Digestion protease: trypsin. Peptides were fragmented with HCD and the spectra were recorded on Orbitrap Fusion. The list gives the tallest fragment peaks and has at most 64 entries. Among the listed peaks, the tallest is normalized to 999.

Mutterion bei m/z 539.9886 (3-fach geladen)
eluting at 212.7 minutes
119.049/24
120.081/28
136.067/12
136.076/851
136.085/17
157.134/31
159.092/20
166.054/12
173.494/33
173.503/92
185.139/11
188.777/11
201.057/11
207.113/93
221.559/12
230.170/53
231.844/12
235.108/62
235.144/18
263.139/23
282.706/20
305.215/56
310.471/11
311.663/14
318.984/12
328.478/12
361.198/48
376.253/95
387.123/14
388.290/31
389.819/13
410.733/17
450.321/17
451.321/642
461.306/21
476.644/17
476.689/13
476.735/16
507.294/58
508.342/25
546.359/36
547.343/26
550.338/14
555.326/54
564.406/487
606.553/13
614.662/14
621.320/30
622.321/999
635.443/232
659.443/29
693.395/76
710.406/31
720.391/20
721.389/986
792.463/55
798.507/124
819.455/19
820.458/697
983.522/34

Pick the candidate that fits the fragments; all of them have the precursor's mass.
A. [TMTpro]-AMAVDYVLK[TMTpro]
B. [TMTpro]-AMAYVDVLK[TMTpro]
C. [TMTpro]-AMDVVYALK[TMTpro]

Option C, [TMTpro]-AMDVVYALK[TMTpro].

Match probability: 99%
Annotated peaks: y1 = 451.321, y2 = 564.406, y2++ = 282.706, y3 = 635.443, y4 = 798.507, b1 = 376.253, b2 = 507.294, b3 = 622.321, b4 = 721.389, b5 = 820.458, b6 = 983.522, a4 = 693.395, a5 = 792.463, int YA-CO = 207.113, int YA = 235.108, int VY-CO = 235.144, int VY = 263.139, Imm-Y = 136.076, intact tag = 305.215